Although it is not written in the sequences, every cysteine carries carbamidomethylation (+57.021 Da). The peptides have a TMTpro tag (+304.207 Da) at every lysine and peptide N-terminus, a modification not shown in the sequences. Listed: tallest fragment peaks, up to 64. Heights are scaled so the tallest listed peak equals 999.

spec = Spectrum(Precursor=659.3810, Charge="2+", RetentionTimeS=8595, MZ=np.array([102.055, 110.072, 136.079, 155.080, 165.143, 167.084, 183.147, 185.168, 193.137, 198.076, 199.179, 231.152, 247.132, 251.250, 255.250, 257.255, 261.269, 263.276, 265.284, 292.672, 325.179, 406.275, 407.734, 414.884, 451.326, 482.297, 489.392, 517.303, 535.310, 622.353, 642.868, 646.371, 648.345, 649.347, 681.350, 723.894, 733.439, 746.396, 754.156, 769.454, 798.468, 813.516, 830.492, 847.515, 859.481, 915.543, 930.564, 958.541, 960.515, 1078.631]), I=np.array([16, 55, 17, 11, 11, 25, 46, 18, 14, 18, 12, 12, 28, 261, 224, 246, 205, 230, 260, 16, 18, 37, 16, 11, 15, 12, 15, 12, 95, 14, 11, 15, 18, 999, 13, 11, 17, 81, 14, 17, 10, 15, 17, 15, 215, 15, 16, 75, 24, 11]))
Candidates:
* TENPLVLID	0.98
Elemental formula: C53[13C]7H101N11[15N]2O19; Precursor error: -2.9 ppm; Matched intensity: 43%; Bonds covered: 6 of 8; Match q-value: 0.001; Source protein: Lon protease homolog, mitochondrial (Lonp1, A0A9J7G0I4); Protein positions: 582-590; Organism: Cricetulus griseus; Neutral mass: 1316.747 Da; Specificity: one end was not made by the enzyme; Order not fixed by the main ion series: T1-E2, I8-D9
Fragment assignments: b3 649.347, b5 859.481, b2 535.310, b4 746.396, b6 958.541, y2 247.132, immonium E 102.055, b2-18 517.303

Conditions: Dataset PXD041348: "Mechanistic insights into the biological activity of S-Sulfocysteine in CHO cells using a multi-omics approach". The analysed material came from Cricetulus griseus. Sample details: run type: fraction series; strain: CHO-K1 GS; material: cells; extract: tryptic peptides, high pH reversed-phase fraction; fraction: fraction 1. Peptides were generated by digestion with trypsin. Data were collected on timsTOF Pro.